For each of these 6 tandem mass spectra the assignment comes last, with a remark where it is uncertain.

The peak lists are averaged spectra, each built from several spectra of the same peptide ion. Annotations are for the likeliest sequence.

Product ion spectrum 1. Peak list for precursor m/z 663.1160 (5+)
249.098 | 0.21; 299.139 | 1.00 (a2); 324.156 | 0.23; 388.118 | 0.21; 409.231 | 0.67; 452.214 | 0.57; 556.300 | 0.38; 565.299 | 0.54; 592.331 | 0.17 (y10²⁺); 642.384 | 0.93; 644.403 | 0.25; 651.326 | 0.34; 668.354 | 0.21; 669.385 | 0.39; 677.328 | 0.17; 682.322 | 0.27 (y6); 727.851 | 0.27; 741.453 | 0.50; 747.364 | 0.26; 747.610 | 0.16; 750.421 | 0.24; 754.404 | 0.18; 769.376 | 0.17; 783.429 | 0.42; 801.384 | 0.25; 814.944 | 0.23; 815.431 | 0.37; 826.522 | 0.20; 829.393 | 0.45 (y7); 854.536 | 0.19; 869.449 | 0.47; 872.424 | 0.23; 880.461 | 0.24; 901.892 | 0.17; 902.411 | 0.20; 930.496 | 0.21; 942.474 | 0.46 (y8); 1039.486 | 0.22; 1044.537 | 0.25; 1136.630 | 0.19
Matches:
1. YYPNHEAVDFYGHYKEDIKLFAEMGFK 0.60

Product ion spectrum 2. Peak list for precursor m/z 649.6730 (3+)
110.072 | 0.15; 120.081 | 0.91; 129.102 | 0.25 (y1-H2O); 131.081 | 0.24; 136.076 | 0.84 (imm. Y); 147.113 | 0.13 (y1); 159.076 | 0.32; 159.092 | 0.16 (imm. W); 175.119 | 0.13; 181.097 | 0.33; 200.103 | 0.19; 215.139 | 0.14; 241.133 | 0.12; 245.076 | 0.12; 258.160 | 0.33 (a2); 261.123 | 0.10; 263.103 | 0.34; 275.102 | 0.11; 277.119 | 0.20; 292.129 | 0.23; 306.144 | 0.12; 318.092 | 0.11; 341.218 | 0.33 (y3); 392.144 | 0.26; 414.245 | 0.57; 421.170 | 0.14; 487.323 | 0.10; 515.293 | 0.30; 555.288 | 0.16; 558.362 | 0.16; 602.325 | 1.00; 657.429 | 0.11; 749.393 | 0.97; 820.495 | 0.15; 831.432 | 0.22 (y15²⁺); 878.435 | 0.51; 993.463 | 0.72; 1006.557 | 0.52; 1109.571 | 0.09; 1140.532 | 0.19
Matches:
1. WVAMGEEYKLDGVKPPK 0.60

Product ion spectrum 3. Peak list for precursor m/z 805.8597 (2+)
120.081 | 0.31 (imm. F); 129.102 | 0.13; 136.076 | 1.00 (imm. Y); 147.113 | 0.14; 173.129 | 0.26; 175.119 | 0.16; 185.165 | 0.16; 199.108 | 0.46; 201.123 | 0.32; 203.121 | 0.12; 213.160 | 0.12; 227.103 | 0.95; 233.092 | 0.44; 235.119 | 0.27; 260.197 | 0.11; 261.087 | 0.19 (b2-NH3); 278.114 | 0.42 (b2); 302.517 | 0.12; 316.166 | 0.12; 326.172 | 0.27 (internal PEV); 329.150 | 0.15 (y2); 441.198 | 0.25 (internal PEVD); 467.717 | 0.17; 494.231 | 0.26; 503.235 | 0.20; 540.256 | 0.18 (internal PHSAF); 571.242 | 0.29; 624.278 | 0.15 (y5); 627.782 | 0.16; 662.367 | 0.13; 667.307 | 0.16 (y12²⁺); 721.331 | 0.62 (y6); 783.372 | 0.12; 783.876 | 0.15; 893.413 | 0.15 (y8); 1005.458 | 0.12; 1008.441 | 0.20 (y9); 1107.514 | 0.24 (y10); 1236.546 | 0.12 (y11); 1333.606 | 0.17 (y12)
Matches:
1. YNPEVDTAPHSAFY 0.99
Elemental formula: C74H99N17O24 | Intensity explained: 46% | Bonds covered: 8 of 13 | Taxon: Escherichia coli

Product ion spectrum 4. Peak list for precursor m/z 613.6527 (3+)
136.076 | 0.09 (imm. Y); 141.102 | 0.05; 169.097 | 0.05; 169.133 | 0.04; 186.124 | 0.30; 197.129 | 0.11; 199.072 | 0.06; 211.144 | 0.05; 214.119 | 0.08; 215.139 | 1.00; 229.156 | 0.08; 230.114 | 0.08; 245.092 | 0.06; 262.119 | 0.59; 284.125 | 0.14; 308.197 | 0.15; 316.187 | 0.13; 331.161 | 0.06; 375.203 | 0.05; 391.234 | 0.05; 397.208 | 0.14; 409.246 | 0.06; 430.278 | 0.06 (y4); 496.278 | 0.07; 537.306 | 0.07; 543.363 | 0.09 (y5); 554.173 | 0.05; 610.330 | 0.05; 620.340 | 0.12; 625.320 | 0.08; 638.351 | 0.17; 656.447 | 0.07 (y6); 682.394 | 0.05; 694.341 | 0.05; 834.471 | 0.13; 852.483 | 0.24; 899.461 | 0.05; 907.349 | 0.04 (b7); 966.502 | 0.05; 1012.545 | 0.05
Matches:
1. YHYDVNDYLIIAALR 0.90
Elemental formula: C86H127N21O24 | Intensity explained: 7% | Bonds covered: 4 of 14

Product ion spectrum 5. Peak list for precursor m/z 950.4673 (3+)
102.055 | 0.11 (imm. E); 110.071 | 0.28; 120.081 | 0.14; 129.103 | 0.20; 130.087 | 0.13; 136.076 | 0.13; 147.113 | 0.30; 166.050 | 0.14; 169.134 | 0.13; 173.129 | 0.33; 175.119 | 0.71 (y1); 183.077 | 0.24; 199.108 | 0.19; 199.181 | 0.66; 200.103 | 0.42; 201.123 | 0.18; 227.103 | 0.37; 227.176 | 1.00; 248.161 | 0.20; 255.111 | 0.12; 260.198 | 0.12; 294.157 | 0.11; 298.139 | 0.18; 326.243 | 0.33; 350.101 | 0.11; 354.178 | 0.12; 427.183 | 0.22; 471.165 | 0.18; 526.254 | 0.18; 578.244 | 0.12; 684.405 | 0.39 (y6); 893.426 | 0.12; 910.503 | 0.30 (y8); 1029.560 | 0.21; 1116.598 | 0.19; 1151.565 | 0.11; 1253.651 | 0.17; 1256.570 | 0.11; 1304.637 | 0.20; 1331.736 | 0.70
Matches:
1. [Methylthio]-AQPEAEVVAQPESVVEETPEPVAIER 0.60
2. LSGWYDFNDNWRIGSQLERLSHR 0.15

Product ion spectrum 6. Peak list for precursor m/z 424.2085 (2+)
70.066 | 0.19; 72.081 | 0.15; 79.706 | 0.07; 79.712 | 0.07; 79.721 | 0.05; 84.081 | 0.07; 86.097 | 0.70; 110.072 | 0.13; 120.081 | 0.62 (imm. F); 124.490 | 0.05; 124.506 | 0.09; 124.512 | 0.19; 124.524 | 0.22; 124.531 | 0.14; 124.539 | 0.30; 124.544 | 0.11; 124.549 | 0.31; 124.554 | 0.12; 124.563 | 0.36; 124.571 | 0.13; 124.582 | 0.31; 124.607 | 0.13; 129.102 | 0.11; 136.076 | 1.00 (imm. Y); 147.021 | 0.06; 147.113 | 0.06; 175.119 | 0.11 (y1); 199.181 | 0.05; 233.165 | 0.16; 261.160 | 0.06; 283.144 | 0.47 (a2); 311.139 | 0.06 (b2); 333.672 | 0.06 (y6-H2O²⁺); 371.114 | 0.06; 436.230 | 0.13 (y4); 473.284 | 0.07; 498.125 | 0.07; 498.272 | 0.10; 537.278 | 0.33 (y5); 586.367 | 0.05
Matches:
1. YFTGFGR 0.98
Elemental formula: C41H54N10O10 | Intensity explained: 37% | Bonds covered: 3 of 6 | Taxon: Escherichia coli

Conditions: Organism(s): Escherichia coli. Dissociation method: HCD.